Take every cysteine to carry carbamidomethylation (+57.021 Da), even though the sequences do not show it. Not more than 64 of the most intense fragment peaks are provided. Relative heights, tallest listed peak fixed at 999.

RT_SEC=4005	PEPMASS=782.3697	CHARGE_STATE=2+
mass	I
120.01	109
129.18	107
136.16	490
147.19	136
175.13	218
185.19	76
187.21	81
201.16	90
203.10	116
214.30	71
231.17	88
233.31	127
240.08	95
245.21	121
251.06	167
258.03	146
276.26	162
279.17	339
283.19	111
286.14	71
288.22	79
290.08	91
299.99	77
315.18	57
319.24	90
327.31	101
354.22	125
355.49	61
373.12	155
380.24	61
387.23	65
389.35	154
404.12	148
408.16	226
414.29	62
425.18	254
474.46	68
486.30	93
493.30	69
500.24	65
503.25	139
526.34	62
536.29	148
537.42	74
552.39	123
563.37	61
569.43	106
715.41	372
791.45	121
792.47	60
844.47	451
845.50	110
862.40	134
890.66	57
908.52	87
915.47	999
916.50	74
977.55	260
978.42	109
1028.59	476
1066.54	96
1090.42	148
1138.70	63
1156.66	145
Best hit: YDEQLAEYYLTR
Reliability: 0.80
Also possible: YDEQIAEYYLTR 0.20
These differ only by I and L, which have the same mass.
Measured neutral mass: 1562.725 Da
Ion assignments under the best match: 175.13 is y1 | 251.06 is a2 | 276.26 is y2 | 279.17 is b2 | 380.24 is a3 | 389.35 is y3 | 408.16 is b3 | 536.29 is b4 | 552.39 is y4 | 715.41 is y5 | 844.47 is y6 | 845.50 is y6 13C | 915.47 is y7 | 916.50 is y7 13C | 1028.59 is y8 | 1138.70 is y9-H2O | 1156.66 is y9

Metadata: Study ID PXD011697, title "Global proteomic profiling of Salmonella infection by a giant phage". Origin (species): Salmonella phage SPN3US. The sample: material: cells; medium: M9CA medium with glucose. Digested with trypsin. Measurements were performed with Orbitrap Fusion Lumos as the instrument. Fragments were measured at unit resolution, so match them within 0.5 m/z.